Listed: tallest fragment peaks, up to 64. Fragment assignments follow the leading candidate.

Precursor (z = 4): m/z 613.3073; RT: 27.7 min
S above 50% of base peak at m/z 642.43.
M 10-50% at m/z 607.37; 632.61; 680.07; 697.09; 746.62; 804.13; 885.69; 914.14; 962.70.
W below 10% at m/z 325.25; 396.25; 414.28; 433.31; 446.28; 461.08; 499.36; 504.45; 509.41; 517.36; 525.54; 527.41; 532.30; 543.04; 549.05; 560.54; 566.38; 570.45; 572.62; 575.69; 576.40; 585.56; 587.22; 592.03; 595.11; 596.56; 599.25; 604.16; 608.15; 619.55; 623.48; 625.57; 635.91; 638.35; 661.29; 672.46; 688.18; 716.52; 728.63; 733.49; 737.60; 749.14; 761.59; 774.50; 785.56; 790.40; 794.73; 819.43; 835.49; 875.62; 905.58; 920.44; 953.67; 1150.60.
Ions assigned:
y_6+	819.43
y_7+ +T	920.44
y_9+ +TE	1150.60
y_10++ +L	632.61
y_11++ +E	697.09
y_12++ +V	746.62
y_13++ +D	804.13
y_14++ +Y	885.69
y_15++ +G	914.14
y_16++ +P	962.70
y_17+++ +L	680.07
b_5+	414.28
b_6+ +L	527.41
y_5-H2O+	607.37
b_5-H2O+	396.25
y_11-H2O++ or y_11-NH3++	688.18
Possible identities: {"EAAAALPGYDVELTETH(cam)HNAKR": "uncertain, 50%", "EAAAALPGYDVELTETHH(cam)NAKR": "outside chance, 15%"}

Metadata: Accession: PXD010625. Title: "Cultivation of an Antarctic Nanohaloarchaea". Sample conditions: run type: fraction series; organism: Candidatus Nanohaloarchaeum antarcticus with Halorubrum lacusprofundi (enrichment co-culture); material: cells (whole cell protein extract); extract: SDS-PAGE gel slice, in-gel trypsin digest; fraction: gel slice below 52 kDa. Digest: trypsin. Run on Orbitrap Fusion Lumos. Expect fragment mass errors of up to 0.5 m/z.